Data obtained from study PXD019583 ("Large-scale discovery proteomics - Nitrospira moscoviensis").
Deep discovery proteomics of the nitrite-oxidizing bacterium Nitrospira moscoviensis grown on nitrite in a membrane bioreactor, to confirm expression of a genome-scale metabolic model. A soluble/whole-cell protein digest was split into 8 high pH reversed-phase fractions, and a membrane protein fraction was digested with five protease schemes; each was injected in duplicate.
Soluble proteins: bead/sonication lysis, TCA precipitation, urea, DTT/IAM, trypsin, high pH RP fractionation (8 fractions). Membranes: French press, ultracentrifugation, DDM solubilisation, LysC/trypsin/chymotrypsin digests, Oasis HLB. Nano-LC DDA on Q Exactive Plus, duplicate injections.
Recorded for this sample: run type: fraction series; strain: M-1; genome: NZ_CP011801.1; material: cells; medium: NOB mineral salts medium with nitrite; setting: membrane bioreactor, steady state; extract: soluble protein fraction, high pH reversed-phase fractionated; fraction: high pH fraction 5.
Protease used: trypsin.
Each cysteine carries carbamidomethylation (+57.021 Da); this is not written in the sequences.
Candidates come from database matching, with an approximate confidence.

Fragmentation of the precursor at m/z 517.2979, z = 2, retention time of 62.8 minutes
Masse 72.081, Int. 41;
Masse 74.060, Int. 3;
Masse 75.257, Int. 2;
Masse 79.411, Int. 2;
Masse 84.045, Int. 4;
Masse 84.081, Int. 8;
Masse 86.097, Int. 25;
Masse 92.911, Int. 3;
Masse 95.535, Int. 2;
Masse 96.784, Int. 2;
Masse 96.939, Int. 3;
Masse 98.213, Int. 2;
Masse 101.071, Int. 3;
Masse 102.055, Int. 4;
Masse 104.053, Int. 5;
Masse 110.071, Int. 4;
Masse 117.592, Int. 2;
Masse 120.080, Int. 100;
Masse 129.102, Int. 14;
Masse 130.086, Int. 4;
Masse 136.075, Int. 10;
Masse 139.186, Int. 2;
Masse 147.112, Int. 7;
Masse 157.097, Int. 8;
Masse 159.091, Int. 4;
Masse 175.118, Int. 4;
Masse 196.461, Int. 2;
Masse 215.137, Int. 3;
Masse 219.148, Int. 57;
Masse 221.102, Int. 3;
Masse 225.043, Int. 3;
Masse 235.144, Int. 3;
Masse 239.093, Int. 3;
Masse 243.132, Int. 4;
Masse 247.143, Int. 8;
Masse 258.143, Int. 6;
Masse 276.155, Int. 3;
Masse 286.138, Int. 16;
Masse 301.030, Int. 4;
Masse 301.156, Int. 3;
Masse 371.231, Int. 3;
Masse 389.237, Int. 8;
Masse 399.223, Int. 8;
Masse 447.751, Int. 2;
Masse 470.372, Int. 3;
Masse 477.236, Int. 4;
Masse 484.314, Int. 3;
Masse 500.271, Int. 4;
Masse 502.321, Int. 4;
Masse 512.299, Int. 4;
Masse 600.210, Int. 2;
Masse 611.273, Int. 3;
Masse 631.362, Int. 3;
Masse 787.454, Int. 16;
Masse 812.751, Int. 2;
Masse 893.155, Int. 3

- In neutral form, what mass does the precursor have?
  In daltons, 1032.581, from (m/z − 1.00728) × 2.

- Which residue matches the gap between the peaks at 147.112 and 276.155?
  Difference 129.043, in line with glutamate (E) (residue mass 129.043).

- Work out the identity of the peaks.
  y1 +K 147.112
y2 +E 276.155
y3 +L 389.237
y4 +L 502.321
y5 +E 631.362
y7 +GV 787.454
b2 +FV 247.143
y1-H2O 129.102
y1-NH3 130.086
y2-H2O 258.143
y3-H2O 371.231
y4-H2O 484.314
a2 219.148
internal VG 157.097
internal EL-CO 215.137
internal EL 243.132
internal GVE 286.138
internal GVEL 399.223
V immonium 72.081
E-H2O immonium 84.045
K-NH3 immonium 84.081
L/I immonium 86.097
E immonium 102.055
F immonium 120.080

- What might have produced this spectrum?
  {"FVGVELLEK": "99%"}